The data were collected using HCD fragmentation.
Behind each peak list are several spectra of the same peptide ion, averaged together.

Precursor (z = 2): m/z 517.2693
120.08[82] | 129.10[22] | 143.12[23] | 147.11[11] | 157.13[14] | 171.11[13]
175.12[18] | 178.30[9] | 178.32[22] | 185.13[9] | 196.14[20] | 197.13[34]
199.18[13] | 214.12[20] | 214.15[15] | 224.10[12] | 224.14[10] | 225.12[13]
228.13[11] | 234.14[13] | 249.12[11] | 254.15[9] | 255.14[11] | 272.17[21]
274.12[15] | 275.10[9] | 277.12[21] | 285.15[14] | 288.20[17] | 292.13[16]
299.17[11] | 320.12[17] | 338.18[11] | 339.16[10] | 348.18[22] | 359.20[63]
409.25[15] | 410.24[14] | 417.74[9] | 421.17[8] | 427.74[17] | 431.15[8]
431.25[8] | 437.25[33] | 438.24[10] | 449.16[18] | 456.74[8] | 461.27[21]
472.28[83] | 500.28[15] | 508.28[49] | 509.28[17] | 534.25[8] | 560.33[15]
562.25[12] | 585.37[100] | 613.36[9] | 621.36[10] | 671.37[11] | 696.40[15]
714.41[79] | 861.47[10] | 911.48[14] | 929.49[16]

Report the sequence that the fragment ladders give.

The neutral mass is 1032.524 Da for the 2+ precursor at m/z 517.2693.

y fragments, read from the C-terminus, starting with one water and one proton (19.018):
y1 175.12: +156.10 = R
y2 272.17: +97.05 = P
y3 359.20: +87.03 = S
y4 472.28: +113.08 = L/I
y5 585.37: +113.09 = L/I
y6 714.41: +129.04 = E
y7 861.47: +147.06 = F
Whole peptide (MH+) minus the last y ion: 172.06 = a gap (could be D + G, in either order)

b series, read from the N-terminus, beginning at a proton (1.007):
b(n) 320.12: +319.11 = an unassigned stretch
b(n) 449.16: +129.04 = E
b(n) 562.25: +113.09 = L/I

Result: [gap 172.06]FELLSPR, incomplete where a mass is shown. Leu and Ile weigh the same, so both are written L.

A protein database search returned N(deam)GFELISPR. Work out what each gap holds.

N(deam)G weighs 172.048, for the gap of 172.06.
Its calculated mass is 1032.524 Da, and the precursor gives 1032.524.

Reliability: secure
Peaks accounted for: 120.08 imm F; 175.12 y1; 228.13 y4-17^2; 249.12 int. FE-28; 255.14 y2-17; 272.17 y2; 277.12 int. FE; 292.13 a3; 320.12 b3; 359.20 y3; 421.17 a4; 431.15 b4-18; 449.16 b4; 472.28 y4; 534.25 a5; 562.25 b5; 585.37 y5; 696.40 y6-18; 714.41 y6; 861.47 y7